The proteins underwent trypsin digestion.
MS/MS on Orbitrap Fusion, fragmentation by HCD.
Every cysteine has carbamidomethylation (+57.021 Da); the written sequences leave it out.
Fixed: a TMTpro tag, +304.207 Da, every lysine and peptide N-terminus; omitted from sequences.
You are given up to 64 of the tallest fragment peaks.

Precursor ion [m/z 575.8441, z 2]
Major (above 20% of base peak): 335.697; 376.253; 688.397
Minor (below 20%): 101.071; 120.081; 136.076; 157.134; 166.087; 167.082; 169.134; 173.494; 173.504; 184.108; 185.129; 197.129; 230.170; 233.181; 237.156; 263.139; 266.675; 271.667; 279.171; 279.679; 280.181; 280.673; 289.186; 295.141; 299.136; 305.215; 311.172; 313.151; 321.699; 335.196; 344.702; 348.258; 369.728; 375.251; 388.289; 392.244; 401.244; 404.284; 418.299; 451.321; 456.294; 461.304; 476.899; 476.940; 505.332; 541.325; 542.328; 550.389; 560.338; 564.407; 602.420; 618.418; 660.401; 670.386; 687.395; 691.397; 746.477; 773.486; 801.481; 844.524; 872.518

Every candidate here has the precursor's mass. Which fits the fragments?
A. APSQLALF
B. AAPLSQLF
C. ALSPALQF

Answer: A

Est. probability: 99%
Ion assignments:
m/z 101.071: immonium Q
m/z 120.081: immonium F
m/z 157.134: internal LA-CO
m/z 166.087: y1
m/z 185.129: internal LA
m/z 279.171: y2
m/z 295.141: internal PSQ-H2O
m/z 305.215: cleaved tag
m/z 313.151: internal PSQ
m/z 348.258: a1
m/z 376.253: b1
m/z 542.328: b3-H2O
m/z 560.338: b3
m/z 660.401: a4
m/z 670.386: b4-H2O
m/z 688.397: b4
m/z 773.486: a5
m/z 801.481: b5
m/z 844.524: a6
m/z 872.518: b6